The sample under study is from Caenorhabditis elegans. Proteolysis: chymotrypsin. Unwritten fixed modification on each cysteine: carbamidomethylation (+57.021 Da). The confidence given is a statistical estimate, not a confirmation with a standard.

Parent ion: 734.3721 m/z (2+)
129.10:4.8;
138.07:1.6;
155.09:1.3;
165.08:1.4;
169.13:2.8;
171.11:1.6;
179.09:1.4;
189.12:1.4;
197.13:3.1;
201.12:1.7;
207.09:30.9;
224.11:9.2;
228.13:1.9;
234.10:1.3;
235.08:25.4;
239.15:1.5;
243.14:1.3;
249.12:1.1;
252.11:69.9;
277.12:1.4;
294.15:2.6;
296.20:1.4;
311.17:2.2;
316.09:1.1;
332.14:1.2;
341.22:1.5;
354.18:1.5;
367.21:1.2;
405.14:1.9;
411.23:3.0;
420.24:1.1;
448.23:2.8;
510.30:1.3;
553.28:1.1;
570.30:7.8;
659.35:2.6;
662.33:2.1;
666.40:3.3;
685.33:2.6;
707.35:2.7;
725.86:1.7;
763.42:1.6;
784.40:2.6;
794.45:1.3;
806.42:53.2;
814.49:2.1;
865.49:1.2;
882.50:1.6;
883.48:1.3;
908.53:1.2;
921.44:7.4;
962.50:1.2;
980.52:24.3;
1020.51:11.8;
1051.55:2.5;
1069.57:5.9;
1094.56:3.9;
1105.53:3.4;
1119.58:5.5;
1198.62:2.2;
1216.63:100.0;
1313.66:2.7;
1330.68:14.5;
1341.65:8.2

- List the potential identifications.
  HNPVVDVRQADAF
Confidence: 0.99

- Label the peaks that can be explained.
  707.35: y6+
354.18: y6++
806.42: y7+
921.44: y8+
1020.51: y9+
1119.58: y10+
1216.63: y11+
1330.68: y12+
252.11: b2+
448.23: b4+
662.33: b6+
1198.62: y11-H2O+
1313.66: y12-NH3+
234.10: b2-H2O+
235.08: b2-NH3+
332.14: b3-NH3+
224.11: a2+
420.24: a4+
725.86: prec-NH3++
169.13: int(PV-CO)
197.13: int(PV)
296.20: int(PVV)
311.17: int(NPV)
411.23: int(PVVD)
510.30: int(PVVDV)
666.40: int(PVVDVR)

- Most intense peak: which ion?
  The annotation at m/z 1216.63 is y11+, which stands for the last 11 residues (PVVDVRQADAF), charge 1+.

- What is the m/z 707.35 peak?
  Peak m/z 707.35 -> y6+: the last 6 residues (RQADAF), charge 1+.